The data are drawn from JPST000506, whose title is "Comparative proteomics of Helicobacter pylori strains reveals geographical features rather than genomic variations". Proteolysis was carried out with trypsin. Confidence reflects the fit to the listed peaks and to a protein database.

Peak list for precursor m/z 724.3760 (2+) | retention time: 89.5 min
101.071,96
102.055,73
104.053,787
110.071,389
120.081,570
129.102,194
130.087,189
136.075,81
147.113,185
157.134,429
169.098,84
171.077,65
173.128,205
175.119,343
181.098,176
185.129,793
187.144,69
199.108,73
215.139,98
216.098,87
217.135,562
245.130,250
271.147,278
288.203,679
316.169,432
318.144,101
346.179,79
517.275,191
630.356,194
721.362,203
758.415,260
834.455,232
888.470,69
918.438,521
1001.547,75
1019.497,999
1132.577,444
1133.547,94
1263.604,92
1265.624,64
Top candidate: LAMLTC(cam)QINDLR, 0.99
Molecular formula: C60H106N18O19S2 | Monoisotopic mass: 1446.7323 Da | Bond coverage: 9 of 11 | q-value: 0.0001 | Order taken from the database: L1-A2, N9-D10
What each peak is: 175.119 [y1], 288.203 [y2], 517.275 [y4], 630.356 [y5], 758.415 [y6], 918.438 [y7], 1019.497 [y8], 1132.577 [y9], 185.129 [b2], 316.169 [b3], 157.134 [a2], 187.144 [int. LT-CO], 215.139 [int. LT], 217.135 [int. ML-CO], 245.130 [int. ML], 346.179 [int. MLT], 101.071 [immonium Q], 104.053 [immonium M]